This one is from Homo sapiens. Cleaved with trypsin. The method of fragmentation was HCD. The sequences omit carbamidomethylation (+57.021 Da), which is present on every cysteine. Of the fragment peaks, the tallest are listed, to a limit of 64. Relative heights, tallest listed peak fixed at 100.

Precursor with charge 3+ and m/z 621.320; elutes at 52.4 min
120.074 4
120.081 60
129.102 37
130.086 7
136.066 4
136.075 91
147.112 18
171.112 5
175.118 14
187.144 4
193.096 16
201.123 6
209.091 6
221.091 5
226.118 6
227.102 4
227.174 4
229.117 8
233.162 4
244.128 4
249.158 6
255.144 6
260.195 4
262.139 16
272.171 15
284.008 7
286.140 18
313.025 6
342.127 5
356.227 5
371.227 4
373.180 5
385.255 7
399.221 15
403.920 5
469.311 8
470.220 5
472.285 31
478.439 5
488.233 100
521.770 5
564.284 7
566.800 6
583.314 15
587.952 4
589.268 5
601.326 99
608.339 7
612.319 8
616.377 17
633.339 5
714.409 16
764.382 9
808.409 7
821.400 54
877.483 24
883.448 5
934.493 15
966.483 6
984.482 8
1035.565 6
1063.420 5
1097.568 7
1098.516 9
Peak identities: y1 = 147.112; y2 = 262.139; y4 = 488.233; y5 = 601.326; y6 = 764.382; y7 = 821.400; y10 = 1098.516; b3 = 356.227; b4 = 469.311; b5 = 616.377; b8 = 877.483; b10 = 1097.568; y1-H2O = 129.102; y1-NH3 = 130.086; y2-H2O = 244.128; y4-H2O = 470.220; y5-H2O = 583.314; b2-NH3 = 226.118; internal GY-CO = 193.096; internal PE-H2O = 209.091; internal GY = 221.091; internal PE = 227.102; internal LI = 227.174; internal PED = 342.127; immonium F = 120.081; immonium Y = 136.075
Candidate peptides:
- NKLIFFGGYGYLPEDK as its M+1 isotope, 0.90
PTMs: none | Formula: C90H129N19O24 | Matched intensity: 68% | Source protein: Kelch domain-containing protein 2 (KLHDC2, Q9Y2U9) | Protein positions: 155-170 | Stretches of unproven order: N1-L3, P13-E14